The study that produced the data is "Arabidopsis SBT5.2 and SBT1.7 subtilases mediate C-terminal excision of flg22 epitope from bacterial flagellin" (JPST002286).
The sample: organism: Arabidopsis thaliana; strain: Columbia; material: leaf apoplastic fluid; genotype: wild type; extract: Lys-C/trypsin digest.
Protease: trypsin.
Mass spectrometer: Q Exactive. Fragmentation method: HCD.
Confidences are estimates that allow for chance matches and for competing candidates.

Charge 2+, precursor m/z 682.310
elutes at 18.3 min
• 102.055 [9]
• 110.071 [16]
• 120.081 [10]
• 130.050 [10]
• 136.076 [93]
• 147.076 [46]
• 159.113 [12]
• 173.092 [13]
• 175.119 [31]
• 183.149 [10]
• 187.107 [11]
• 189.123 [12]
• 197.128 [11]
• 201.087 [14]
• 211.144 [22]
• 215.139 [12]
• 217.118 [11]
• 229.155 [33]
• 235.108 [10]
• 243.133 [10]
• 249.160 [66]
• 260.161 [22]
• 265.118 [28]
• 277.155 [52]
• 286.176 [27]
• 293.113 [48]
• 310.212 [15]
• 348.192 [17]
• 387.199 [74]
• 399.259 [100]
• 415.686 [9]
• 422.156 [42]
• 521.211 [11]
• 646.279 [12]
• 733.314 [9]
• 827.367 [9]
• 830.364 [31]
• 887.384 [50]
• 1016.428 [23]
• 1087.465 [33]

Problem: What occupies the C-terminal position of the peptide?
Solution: That is arginine (R).

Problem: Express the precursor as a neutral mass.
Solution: 1362.605 Da, the result of (m/z minus 1.00728) times 2.

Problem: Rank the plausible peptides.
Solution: LYAEGPSGSDPDR 99%

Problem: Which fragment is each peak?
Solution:
m/z 175.119: y1
m/z 387.199: y3
m/z 646.279: y6
m/z 733.314: y7
m/z 830.364: y8
m/z 415.686: y8²⁺
m/z 887.384: y9
m/z 1016.428: y10
m/z 1087.465: y11
m/z 277.155: b2
m/z 348.192: b3
m/z 249.160: a2
m/z 173.092: internal-AE-CO
m/z 201.087: internal-AE
m/z 235.108: internal-YA
m/z 102.055: imm. E
m/z 136.076: imm. Y

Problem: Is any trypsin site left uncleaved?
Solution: Zero.

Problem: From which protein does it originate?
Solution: D-glycerate 3-kinase, chloroplastic (GLYK, Q944I4, Arabidopsis thaliana), residues 428 to 440; it is shared, with other genes numbering 2.